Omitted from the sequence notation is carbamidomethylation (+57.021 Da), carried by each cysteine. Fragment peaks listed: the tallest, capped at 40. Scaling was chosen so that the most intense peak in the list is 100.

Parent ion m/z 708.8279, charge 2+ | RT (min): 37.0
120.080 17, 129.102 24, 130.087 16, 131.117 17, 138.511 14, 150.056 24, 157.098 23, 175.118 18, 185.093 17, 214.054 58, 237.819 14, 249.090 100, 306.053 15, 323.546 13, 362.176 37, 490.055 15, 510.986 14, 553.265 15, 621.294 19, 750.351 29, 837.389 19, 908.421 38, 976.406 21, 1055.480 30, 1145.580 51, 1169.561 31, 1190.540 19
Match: TM[Oxidation]LFASEACVGSK
Match confidence: high
Modifications: oxidation on M2 | Molecular formula: C59H97N15O21S2 | Theoretical neutral mass: 1415.6425 Da | Explained intensity: 52% | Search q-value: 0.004 | Protein: Lysosomal acid glucosylceramidase (GBA1, P04062) | Residues: 373-385 | Protein's organism: Homo sapiens | Precursor neutral mass: 1415.641 Da | Peptide ends: one end was not made by the enzyme | Order taken from the database: T1-M2, A8-K13
Ion assignments: 120.080 -> imm F | 129.102 -> y1-H2O | 130.087 -> y1-NH3 | 157.098 -> internal-VG | 185.093 -> b2-CH4SO | 249.090 -> b2 | 362.176 -> b3 | 621.294 -> y6 | 750.351 -> y7 | 837.389 -> y8 | 908.421 -> y9 | 1055.480 -> y10

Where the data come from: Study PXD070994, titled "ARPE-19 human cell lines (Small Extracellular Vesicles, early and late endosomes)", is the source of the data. Origin (species): Homo sapiens. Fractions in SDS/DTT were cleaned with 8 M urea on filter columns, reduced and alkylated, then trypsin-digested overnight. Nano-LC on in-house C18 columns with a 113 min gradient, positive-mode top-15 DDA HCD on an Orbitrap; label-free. The digestion used trypsin. Which instrument? Q Exactive HF.